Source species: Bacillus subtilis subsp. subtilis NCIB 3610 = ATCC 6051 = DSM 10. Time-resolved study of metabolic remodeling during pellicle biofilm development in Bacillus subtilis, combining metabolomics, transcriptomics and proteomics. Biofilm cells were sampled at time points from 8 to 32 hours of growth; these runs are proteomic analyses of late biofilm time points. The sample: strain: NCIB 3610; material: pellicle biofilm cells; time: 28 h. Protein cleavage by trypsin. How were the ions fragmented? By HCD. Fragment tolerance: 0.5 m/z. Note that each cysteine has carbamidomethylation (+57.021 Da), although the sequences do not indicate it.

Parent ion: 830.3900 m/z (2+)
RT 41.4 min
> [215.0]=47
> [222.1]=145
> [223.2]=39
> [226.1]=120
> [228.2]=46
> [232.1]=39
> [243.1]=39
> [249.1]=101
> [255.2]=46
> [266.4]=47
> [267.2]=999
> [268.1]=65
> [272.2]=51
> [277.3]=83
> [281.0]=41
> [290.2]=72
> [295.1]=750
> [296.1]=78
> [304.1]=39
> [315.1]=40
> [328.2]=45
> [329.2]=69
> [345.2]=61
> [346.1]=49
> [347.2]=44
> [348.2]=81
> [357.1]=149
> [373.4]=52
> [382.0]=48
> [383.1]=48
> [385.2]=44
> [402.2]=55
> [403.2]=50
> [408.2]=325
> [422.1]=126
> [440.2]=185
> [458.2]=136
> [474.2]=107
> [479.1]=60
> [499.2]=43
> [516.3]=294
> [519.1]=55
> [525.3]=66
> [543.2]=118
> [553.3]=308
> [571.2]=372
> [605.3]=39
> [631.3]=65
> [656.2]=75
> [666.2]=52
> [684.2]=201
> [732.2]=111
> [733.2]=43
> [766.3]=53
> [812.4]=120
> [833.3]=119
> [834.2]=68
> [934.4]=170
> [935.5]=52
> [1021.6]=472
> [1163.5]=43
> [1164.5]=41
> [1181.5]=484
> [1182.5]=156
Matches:
1. MYLACSTTTDLIDR	99%
Molecular formula: C69H114N18O25S2
Calculated monoisotopic mass: 1658.7644 Da
Species: Bacillus subtilis
Order not shown by the fragments: M1-Y2, D13-R14
Peak annotations:
a2: 267.2
y2-H2O: 272.2
b2-H2O: 277.3
y2: 290.2
b2: 295.1
y3-H2O: 385.2
b3: 408.2
b4: 479.1
y4-NH3: 499.2
y4: 516.3
y5: 631.3
y6: 732.2
y6 13C: 733.2
y7: 833.3
y7 13C: 834.2
y8: 934.4
y8 13C: 935.5
y9: 1021.6
y10-H2O: 1163.5
y10: 1181.5
y10 13C: 1182.5